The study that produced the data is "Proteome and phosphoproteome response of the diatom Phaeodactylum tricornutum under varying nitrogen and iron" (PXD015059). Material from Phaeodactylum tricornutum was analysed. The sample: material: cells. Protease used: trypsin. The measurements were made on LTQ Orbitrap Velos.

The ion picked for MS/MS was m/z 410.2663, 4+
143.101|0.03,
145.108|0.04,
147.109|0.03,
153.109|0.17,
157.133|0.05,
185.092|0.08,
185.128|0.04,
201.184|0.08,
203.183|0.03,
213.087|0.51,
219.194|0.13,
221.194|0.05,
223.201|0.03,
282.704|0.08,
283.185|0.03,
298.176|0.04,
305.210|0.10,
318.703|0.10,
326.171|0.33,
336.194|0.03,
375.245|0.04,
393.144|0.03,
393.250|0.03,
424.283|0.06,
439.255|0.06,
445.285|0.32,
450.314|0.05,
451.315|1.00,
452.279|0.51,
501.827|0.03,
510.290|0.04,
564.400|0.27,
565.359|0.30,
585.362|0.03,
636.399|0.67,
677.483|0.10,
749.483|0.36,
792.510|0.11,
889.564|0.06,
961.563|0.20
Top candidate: [iTRAQ8plex]-FIALPDLLK[iTRAQ8plex]
Estimated confidence: very strong, 99%
Modified residues: an iTRAQ 8-plex tag on the N-terminus and an iTRAQ 8-plex tag on K9
Precursor mass error: -1.0 ppm
From protein: Small nuclear ribonucleoprotein Sm D3 (PTTT1_LOCUS1575, A0A8J9TCL2)
Residues: 71-79
Species: Phaeodactylum tricornutum
Stretches of unproven order: none
Annotated peaks:
143.101|0.03 ?,
145.108|0.04 ?,
147.109|0.03 ?,
153.109|0.17 ?,
157.133|0.05 int IA-CO,
185.092|0.08 int PD-CO,
185.128|0.04 int IA,
201.184|0.08 ?,
203.183|0.03 ?,
213.087|0.51 int PD,
219.194|0.13 ?,
221.194|0.05 ?,
223.201|0.03 ?,
282.704|0.08 y2++,
283.185|0.03 ?,
298.176|0.04 ?,
305.210|0.10 whole tag,
318.703|0.10 ?,
326.171|0.33 int LPD,
336.194|0.03 ?,
375.245|0.04 ?,
393.144|0.03 ?,
393.250|0.03 ?,
424.283|0.06 a1+,
439.255|0.06 int LPDL,
445.285|0.32 y5++,
450.314|0.05 ?,
451.315|1.00 y1+,
452.279|0.51 b1+,
501.827|0.03 y6++,
510.290|0.04 ?,
564.400|0.27 y2+,
565.359|0.30 b2+,
585.362|0.03 ?,
636.399|0.67 b3+,
677.483|0.10 y3+,
749.483|0.36 b4+,
792.510|0.11 y4+,
889.564|0.06 y5+,
961.563|0.20 b6+